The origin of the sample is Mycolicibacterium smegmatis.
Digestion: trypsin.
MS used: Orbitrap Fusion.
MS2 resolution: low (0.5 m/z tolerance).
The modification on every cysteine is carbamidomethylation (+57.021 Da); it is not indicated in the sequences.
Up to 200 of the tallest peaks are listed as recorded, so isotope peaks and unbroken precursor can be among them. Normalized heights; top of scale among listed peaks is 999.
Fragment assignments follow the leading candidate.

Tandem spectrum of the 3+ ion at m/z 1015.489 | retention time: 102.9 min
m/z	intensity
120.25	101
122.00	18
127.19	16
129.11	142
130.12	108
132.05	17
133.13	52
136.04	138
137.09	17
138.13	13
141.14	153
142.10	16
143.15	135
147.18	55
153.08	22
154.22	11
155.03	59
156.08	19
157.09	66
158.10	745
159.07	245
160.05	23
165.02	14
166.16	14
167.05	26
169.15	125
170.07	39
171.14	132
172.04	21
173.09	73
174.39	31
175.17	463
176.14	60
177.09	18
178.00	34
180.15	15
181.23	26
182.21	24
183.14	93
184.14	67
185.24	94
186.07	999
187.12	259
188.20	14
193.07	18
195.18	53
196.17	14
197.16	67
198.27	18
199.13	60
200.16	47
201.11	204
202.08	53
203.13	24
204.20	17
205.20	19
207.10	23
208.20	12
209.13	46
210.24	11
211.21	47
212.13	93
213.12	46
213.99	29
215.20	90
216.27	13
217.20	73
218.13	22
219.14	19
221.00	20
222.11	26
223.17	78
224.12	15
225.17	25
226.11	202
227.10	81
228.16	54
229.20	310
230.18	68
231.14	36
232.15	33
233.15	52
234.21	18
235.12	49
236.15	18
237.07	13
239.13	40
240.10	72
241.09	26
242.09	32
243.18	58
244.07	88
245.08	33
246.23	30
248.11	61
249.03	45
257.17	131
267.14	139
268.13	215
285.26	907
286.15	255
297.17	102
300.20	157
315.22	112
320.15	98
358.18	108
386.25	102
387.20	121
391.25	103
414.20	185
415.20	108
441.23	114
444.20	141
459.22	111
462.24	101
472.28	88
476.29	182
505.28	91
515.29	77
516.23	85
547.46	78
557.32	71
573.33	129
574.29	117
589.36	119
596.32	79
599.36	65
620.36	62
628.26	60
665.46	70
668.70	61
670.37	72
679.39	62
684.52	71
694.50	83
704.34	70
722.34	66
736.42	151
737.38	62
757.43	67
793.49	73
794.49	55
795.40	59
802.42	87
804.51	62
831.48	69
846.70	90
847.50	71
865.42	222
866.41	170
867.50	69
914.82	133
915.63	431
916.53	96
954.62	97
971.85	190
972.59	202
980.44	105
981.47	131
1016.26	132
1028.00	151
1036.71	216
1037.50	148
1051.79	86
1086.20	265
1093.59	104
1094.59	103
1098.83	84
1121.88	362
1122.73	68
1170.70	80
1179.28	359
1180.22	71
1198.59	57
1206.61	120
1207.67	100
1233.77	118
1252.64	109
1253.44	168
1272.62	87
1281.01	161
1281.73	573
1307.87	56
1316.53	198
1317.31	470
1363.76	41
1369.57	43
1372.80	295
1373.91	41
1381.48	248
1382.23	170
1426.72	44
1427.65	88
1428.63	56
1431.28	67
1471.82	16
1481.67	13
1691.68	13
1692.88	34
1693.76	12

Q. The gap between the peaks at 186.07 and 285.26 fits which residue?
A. Between the peaks lies a gap of 99.19, matching valine (V), for which the residue mass is 99.07.

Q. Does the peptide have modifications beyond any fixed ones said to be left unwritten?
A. No, there is none to report.

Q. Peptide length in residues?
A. It has 27 residues.

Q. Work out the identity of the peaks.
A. [(175.17, "y1 +R"), (476.29, "y3 +WD"), (589.36, "y4 +L"), (736.42, "y5 +F"), (865.42, "y6 +E"), (980.44, "y7 +D"), (1093.59, "y8 +L"), (1206.61, "y9 +L"), (1426.72, "y11 +GY"), (846.70, "y14++ +GAH"), (186.07, "b2 +NA"), (285.26, "b3 +V"), (414.20, "b4 +E"), (1481.67, "b15"), (157.09, "y1-H2O"), (459.22, "y3-NH3"), (267.14, "b3-H2O"), (268.13, "b3-NH3"), (1198.59, "b12-H2O"), (158.10, "a2"), (257.17, "a3"), (386.25, "a4"), (136.04, "imm Y"), (159.07, "imm W"), (737.38, "y5 M+1"), (1207.67, "y9 M+1")]

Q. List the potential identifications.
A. NAVEAGFDAVELHGAHGYLLDEFLWDR
Posterior probability: 99%

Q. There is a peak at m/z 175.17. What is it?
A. The ion at m/z 175.17 is y1, corresponding to the last residue (R), charge 1+.

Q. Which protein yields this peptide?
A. Oxidoreductase (MSMEG_3137, A0QX14), residues 159 to 185.

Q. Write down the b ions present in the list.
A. b2, b3, b4 and b15.